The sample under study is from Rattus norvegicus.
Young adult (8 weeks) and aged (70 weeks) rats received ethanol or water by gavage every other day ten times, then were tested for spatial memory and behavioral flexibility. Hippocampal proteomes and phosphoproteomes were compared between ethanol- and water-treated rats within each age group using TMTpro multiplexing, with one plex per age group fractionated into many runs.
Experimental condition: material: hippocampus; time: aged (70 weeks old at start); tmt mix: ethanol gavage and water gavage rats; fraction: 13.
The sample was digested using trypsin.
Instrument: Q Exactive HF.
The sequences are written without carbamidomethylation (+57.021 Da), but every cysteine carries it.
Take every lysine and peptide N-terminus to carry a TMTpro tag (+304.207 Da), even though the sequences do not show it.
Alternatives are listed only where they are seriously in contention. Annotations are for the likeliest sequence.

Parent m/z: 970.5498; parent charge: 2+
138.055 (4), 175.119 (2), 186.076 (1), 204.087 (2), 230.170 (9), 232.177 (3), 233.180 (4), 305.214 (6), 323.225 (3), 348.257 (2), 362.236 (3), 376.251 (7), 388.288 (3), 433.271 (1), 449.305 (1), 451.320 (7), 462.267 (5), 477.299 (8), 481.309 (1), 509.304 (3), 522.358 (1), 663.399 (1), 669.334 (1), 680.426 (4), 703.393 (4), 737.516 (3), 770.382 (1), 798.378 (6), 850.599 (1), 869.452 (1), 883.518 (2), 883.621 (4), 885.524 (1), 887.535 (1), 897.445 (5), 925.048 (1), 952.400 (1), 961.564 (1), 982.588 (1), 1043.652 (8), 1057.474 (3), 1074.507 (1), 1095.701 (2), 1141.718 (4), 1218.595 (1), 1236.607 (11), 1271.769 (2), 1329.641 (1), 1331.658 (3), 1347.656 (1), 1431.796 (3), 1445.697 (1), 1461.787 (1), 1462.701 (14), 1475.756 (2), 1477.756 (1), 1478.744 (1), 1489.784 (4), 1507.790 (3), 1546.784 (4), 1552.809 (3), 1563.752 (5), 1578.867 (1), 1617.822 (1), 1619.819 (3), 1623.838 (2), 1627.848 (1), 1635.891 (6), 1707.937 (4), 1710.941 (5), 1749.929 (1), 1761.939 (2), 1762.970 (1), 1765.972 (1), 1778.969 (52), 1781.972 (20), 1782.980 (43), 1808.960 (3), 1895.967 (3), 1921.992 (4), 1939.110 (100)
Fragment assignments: 451.320 y1; 883.621 y2; 1043.652 y3; 1271.769 y5; 1431.796 y6; 1578.867 y7; 362.236 b1; 509.304 b2; 669.334 b3; 798.378 b4; 897.445 b5; 1057.474 b6; 1489.784 b7; 481.309 a2; 770.382 a4; 869.452 a5; 1461.787 a7; 305.214 whole tag
Match: GFCEVCKK
Estimated probability: 0.90
Close rivals: n/a
PTMs: only the fixed ones
Formula: C67[13C]21H145N15[15N]6O22S2
Matched intensity: 14%
Species: Rattus norvegicus
Measured neutral mass: 1939.085 Da
Stretches of unproven order: none